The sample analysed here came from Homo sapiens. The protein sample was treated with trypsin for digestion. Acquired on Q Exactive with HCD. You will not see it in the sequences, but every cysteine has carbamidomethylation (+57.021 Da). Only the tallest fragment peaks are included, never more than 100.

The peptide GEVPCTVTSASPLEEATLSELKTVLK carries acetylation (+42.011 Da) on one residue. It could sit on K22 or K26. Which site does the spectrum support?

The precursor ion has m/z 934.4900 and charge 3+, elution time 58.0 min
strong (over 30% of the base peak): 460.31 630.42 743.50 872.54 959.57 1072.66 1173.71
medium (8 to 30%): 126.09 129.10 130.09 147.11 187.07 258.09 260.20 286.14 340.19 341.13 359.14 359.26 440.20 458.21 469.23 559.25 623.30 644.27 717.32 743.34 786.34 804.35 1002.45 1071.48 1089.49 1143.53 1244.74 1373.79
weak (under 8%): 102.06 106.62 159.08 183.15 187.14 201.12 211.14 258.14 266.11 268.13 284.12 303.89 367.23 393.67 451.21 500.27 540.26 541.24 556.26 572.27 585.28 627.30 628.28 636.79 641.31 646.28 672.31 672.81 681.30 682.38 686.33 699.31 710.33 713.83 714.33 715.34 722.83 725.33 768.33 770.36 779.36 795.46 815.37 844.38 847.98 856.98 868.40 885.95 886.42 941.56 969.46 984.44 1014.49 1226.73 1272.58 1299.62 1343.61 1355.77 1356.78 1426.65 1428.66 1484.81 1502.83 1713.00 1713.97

For y1 at 147.11, y2 at 260.20 and y4 at 460.31, K22 gives a match and placement on K26 gives none. The location is K22: GEVPCTVTSASPLEEATLSELK[Acetyl]TVLK.

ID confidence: 90%
Fragment assignments:
y8	959.57
y10	1173.71
y4	460.31
y7	872.54
y9	1072.66
y6	743.50
y5	630.42
b2	187.07
y1	147.11
y2	260.20
b7	743.34
b3	286.14
int(PLE)	340.19
int(PLEE)	469.23
int(VPCT)	458.21
y11	1244.74
int(PC)	258.09
b11	1089.49
immonium K(ac)-NH3	126.09
y1-H2O	129.10
int(PCTVT)	559.25
y12	1373.79
y1-NH3	130.09
int(PCT)	359.14
y3	359.26
b6	644.27
int(PCT-H2O)	341.13
b10	1002.45
b11-H2O	1071.48
int(PL)	211.14
int(PL-CO)	183.15
b14	1428.66
b7-H2O	725.33
int(PLEEA)	540.26
y8-H2O	941.56
y15-H2O²⁺	847.98
y13	1502.83
a2	159.08
int(TV)	201.12
a3	258.14
a7	715.34
b8	844.38
int(SELK[Acetyl])	500.27
b13	1299.62
immonium E	102.06
b10-H2O	984.44
int(PLEEAT)	641.31
y11-H2O	1226.73
b3-H2O	268.13
y12-H2O M+1	1356.78
y13-H2O	1484.81
y12-H2O	1355.77
int(PCTVTS)	646.28
y15²⁺	856.98